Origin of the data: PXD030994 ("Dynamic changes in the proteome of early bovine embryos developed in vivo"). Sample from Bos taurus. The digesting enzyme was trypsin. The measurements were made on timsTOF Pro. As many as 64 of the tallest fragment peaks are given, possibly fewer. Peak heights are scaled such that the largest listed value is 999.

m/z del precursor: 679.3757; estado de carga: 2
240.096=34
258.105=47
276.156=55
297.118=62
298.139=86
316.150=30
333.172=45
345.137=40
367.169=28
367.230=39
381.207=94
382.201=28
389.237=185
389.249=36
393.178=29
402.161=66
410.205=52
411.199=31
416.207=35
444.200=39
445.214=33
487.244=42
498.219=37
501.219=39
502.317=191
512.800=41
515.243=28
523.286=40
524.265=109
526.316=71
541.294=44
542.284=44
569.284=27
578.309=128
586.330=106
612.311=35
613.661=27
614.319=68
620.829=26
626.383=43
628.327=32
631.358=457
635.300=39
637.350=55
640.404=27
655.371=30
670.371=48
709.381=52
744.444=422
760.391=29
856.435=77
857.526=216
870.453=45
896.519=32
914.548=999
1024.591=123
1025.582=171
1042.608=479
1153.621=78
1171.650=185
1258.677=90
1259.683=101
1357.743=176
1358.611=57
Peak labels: {"internal EQ-H2O": 240.096, "internal EQ": 258.105, "y2": 276.156, "b3-H2O": 298.139, "b3": 316.150, "internal SEQ": 345.137, "y3": 389.237, "internal SEQG": 402.161, "b4": 444.200, "b5": 501.219, "y4": 502.317, "y9-H2O++": 512.800, "y10++": 586.330, "b6": 614.319, "y11-H2O++": 620.829, "y5": 631.358, "prec-H2O++": 670.371, "b7-H2O": 709.381, "y6": 744.444, "b8": 856.435, "y7": 857.526, "y8": 914.548, "y9-H2O": 1024.591, "y9-NH3": 1025.582, "y9": 1042.608, "y10-H2O": 1153.621, "y10": 1171.650, "y11": 1258.677, "y11 isotope": 1259.683, "prec": 1357.743}
Rank 1: VSEQGLIEILEK
Estimated probability: 99%
Share of listed intensity explained: 75%
Backbone bonds with an ion: 10 of 11
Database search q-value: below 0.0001
Species: Bos taurus